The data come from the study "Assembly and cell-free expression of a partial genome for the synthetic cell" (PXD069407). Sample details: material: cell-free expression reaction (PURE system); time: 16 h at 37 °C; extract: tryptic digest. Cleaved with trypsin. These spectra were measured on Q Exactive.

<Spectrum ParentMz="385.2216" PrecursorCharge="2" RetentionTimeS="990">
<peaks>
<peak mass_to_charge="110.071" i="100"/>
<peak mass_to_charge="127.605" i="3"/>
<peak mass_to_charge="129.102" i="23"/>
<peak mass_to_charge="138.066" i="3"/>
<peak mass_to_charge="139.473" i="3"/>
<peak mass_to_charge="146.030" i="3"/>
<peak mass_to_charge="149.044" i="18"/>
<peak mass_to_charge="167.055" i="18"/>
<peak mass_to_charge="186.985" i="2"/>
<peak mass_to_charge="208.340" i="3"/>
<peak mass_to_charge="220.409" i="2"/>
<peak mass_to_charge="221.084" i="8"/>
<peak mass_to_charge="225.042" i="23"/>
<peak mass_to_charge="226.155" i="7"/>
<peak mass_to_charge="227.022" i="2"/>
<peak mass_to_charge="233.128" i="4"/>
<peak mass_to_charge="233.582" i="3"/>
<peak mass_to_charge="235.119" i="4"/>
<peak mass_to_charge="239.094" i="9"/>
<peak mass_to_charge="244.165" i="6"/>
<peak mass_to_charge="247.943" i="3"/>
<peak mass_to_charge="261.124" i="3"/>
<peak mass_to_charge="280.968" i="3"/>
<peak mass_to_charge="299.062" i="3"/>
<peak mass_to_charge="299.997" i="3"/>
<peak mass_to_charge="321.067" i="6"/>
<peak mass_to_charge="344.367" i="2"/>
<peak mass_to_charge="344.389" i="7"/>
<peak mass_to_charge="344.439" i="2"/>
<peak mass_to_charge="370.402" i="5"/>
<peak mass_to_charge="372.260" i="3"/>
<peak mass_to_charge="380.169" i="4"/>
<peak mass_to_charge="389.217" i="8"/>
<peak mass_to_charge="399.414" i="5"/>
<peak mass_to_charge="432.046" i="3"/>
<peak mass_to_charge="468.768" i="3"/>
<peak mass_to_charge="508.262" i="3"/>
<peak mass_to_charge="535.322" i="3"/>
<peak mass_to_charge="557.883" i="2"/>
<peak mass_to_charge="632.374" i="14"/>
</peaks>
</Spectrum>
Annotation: 535.322 -> y5, 632.374 -> y6, 235.119 -> b2, 129.102 -> y1-H2O, 389.217 -> GAFL internal, 110.071 -> imm H
Putative IDs:
* HPGAFLK (prob. 0.80)
Measured neutral mass: 768.429 Da